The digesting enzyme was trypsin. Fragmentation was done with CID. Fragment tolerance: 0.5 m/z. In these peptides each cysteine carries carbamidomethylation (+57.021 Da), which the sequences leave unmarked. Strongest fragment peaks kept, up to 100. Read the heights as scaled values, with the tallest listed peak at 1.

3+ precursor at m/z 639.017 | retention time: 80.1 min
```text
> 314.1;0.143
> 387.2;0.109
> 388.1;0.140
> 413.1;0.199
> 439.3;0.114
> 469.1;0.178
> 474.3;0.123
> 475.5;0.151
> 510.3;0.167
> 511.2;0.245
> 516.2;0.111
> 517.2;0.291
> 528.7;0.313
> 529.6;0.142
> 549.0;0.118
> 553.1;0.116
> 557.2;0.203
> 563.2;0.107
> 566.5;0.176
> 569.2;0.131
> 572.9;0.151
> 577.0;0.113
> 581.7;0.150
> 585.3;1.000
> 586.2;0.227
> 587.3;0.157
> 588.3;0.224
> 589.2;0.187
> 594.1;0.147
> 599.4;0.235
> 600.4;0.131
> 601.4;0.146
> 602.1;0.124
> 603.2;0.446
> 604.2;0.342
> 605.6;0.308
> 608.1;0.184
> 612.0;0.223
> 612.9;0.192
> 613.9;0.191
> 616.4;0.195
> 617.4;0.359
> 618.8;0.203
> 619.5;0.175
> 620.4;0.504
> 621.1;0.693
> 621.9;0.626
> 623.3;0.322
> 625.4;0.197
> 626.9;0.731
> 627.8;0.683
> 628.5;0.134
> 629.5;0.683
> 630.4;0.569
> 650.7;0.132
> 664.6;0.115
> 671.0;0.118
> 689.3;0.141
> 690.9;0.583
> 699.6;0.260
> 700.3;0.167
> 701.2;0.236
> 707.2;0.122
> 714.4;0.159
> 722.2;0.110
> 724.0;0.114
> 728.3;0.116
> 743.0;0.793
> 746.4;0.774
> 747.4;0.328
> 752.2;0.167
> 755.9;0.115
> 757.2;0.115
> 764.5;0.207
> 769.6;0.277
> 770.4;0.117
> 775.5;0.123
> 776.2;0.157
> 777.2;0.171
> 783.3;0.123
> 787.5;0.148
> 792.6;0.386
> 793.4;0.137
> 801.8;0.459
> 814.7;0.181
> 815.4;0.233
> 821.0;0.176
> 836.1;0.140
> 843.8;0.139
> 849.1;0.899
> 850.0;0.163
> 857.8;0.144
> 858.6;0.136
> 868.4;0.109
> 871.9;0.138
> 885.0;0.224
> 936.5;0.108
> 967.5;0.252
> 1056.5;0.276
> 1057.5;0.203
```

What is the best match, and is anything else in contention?
* AEIVSSIDQLLGTAEIQK	secure

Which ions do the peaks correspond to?
314.1 (b(3)), 388.1 (y(3)), 413.1 (b(4)), 517.2 (y(4)), 528.7 (b(10)++), 585.3 (b(11)++), 588.3 (y(5)), 689.3 (y(6)), 690.9 (b(14)-H2O++), 746.4 (y(7)), 747.4 (y(7) 13C), 764.5 (b(15)++), 801.8 (y(15)++), 815.4 (b(8)), 821.0 (b(16)++), 885.0 (b(17)++), 1056.5 (b(10)), 1057.5 (b(10) 13C)